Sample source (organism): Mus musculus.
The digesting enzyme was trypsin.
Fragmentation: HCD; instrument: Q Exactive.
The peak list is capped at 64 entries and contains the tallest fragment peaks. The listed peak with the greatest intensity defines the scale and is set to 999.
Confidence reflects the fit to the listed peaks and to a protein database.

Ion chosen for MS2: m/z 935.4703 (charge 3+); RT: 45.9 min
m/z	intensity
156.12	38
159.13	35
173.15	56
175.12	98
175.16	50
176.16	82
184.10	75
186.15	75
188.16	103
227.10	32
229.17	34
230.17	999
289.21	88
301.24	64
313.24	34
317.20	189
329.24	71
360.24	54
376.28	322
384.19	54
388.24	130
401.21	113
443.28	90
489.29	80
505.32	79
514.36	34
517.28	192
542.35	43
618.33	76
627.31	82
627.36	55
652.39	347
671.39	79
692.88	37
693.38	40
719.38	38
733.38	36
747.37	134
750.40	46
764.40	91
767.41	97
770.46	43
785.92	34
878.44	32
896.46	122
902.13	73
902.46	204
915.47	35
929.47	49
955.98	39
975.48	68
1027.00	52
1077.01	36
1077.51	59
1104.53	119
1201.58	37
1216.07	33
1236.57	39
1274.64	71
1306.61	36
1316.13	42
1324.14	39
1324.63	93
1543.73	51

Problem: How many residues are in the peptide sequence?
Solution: 17 residues.

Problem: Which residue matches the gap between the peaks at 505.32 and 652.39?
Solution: The distance between the peaks is 147.07, which fits the residue mass of phenylalanine (F), 147.07.

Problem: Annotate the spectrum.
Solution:
  376.28 y1 +K[TMT6plex]
  505.32 y2 +E
  652.39 y3 +F
  767.41 y4 +D
  896.46 y5 +E
  627.36 y6++ +K[TMT6plex]
  692.88 y7++ +M
  915.47 y11++
  317.20 b1 +[TMT6plex]-S
  388.24 b2 +A
  517.28 b3 +E
  618.33 b4 +T
  747.37 b5 +E
  975.48 b6 +K[Succinyl]
  1104.53 b7 +E
  1306.61 b9 +MA
  1077.01 b14++
  878.44 y5-H2O
  289.21 a1
  360.24 a2
  489.29 a3
  719.38 a5
  929.47 p-H2O+++
  733.38 int MK[TMT6plex]ED
  230.17 whole tag
  693.38 y7++ iso1
  1077.51 b14++ iso1

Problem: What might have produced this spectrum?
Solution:
- [TMT6plex]-SAETEK[Succinyl]EMANMK[TMT6plex]EDFEK[TMT6plex], 90%

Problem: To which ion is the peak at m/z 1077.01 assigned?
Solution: m/z 1077.01 is assigned as b14++, that is, the first 14 residues (SAETEKEMANMKED), charge 2+.